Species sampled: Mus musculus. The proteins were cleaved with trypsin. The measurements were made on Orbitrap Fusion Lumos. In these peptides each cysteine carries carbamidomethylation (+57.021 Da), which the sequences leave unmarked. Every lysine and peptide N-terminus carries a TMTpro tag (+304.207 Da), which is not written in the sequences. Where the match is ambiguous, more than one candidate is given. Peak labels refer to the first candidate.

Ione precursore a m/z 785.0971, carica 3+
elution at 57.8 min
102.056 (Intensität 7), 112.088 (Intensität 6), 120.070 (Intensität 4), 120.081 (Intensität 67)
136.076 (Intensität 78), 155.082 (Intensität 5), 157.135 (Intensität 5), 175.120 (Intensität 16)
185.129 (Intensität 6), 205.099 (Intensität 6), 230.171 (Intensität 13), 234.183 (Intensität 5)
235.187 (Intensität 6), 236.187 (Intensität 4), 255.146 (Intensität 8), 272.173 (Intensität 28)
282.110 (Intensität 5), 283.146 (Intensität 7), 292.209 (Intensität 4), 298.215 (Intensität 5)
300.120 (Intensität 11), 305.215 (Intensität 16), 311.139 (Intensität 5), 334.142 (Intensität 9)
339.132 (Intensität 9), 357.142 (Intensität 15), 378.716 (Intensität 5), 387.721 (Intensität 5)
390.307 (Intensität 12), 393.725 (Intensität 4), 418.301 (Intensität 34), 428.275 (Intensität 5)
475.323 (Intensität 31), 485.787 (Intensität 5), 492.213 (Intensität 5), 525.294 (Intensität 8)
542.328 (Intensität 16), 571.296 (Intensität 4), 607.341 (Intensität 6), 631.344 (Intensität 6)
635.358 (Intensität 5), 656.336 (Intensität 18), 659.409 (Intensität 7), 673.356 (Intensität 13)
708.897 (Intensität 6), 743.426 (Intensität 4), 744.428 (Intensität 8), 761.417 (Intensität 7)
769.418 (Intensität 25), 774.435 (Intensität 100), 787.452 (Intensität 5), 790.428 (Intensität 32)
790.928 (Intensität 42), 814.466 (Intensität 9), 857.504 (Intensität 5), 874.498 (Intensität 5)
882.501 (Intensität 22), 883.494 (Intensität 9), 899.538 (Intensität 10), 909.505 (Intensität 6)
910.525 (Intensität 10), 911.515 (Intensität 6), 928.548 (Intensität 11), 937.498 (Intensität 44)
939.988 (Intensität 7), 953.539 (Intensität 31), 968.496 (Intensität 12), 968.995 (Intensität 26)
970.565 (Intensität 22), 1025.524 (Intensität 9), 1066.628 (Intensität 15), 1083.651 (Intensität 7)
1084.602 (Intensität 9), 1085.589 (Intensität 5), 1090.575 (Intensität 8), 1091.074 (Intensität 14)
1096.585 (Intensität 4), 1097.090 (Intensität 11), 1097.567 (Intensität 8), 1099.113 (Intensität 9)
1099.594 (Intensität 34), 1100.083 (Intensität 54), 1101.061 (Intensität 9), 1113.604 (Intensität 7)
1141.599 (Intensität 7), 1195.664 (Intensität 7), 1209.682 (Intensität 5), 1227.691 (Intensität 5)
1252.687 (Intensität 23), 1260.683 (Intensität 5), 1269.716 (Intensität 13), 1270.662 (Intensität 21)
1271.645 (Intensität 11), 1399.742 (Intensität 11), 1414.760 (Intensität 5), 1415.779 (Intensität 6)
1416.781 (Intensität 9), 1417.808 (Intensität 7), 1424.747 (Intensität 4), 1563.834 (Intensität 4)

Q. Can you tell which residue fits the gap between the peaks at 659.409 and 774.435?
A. The peaks are 115.026 apart, matching aspartate (D) with residue mass 115.027.

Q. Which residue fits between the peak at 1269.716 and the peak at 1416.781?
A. Gap 147.065: phenylalanine (F), residue mass 147.068.

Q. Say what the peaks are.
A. 102.056 = immonium E, 112.088 = immonium R-NH3, 120.081 = immonium F, 136.076 = immonium Y, 155.082 = internal GP, 157.135 = internal IA-CO, 175.120 = y1, 185.129 = internal IA, 205.099 = internal FG, 255.146 = y2-NH3, 272.173 = y2, 282.110 = internal PSD-H2O, 283.146 = internal YF-CO, 298.215 = internal IAL, 300.120 = internal PSD, 305.215 = tag ion, 311.139 = internal YF, 334.142 = internal FGE, 357.142 = internal GPSD, 390.307 = a1, 393.725 = y6^2, 418.301 = b1, 428.275 = y3, 475.323 = b2, 485.787 = y8^2, 525.294 = y4-NH3, 542.328 = y9^2, 635.358 = y11^2, 656.336 = y5-NH3, 659.409 = b4, 673.356 = y5, 708.897 = y12^2, 769.418 = y6-NH3, 774.435 = b5, 790.428 = y13^2, 790.928 = y13^2 isotope, 882.501 = y7-NH3, 909.505 = a6, 937.498 = b6, 939.988 = y16^2, 953.539 = y8-NH3, 968.496 = y17^2, 968.995 = y17^2 isotope, 970.565 = y8, 1066.628 = y9-NH3, 1083.651 = y9, 1141.599 = b8, 1195.664 = y10-NH3, 1252.687 = y11-NH3, 1269.716 = y11, 1416.781 = y12

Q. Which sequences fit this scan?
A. LGPSDYFGEIALLMNRPR - very strong, 99%

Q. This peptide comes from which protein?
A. cAMP-dependent protein kinase type I-alpha regulatory subunit (Prkar1a, Q9DBC7), residues 318 to 335.

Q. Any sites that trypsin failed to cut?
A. None present.

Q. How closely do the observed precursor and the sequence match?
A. The deviation from the calculated m/z of 785.0934 is +4.7 ppm.

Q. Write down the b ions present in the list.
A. b1, b2, b4, b5, b6 and b8.